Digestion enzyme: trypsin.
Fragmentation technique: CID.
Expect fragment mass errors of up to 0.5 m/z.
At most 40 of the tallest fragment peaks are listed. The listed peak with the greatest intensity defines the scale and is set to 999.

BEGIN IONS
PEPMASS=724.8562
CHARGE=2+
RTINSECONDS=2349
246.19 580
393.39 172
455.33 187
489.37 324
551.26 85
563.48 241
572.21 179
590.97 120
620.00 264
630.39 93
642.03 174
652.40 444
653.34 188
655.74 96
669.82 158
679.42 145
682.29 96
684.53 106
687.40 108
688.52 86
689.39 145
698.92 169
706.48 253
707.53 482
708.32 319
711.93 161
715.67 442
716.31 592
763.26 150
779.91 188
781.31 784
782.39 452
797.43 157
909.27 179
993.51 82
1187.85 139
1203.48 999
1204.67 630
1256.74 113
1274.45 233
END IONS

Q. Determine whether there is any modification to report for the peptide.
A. Yes. To be listed: cyclisation to pyroglutamate on the N-terminus.

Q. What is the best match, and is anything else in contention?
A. (pyro)-QVLSEKEYQDAR
Reliability: 0.99

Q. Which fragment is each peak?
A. 246.19 y2; 455.33 y7^2+; 489.37 y4; 563.48 y9^2+; 620.00 y10^2+; 652.40 y5; 653.34 y5 13C; 715.67 prec-H2O^2+; 763.26 y6-H2O; 781.31 y6; 782.39 y6 13C; 797.43 b7; 909.27 y7; 1203.48 b10; 1204.67 b10 13C; 1274.45 b11

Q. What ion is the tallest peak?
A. The ion at m/z 1203.48 is b10, corresponding to the first 10 residues (QVLSEKEYQD), charge 1+.

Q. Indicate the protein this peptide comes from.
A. DNA-directed RNA polymerase subunit beta' (rpoC, A0A1M5ZRN0, Butyrivibrio fibrisolvens), residues 170 to 181.